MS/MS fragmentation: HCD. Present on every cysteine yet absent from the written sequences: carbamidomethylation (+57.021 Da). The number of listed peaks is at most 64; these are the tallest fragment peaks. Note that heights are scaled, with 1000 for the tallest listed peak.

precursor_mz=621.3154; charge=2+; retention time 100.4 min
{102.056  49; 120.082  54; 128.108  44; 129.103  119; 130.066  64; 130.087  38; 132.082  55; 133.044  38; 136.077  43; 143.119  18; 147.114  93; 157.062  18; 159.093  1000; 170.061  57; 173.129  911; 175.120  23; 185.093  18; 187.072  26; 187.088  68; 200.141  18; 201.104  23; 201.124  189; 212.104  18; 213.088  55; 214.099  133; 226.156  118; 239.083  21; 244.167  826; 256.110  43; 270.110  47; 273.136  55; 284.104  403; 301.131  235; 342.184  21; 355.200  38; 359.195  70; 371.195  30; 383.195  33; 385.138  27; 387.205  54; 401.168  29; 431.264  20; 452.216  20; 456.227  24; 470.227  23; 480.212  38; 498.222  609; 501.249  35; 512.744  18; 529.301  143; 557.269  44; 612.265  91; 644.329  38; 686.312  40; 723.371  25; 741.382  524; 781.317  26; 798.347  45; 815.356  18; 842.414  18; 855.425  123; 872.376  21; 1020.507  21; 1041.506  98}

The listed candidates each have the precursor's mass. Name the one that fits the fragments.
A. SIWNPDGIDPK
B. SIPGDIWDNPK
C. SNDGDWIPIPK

A, i.e. SIWNPDGIDPK. The number of matched b and y ions is 12 for A, 6 for B and 2 for C.

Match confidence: 99%
Annotation:
mz,ion
129.103,y1-H2O
130.087,y1-NH3
147.114,y1
159.093,imm(W)
173.129,a2
185.093,internal-PD-CO
201.124,b2
212.104,internal-NP
213.088,internal-PD
226.156,y2-H2O
244.167,y2
270.110,internal-PDG
273.136,internal-WN-CO
301.131,internal-WN
359.195,y3
371.195,y7++
383.195,internal-PDGI
387.205,b3
401.168,internal-DGID
498.222,internal-PDGID
501.249,b4
512.744,y9-NH3++
529.301,y5
644.329,y6
723.371,y7-H2O
741.382,y7
855.425,y8
1041.506,y9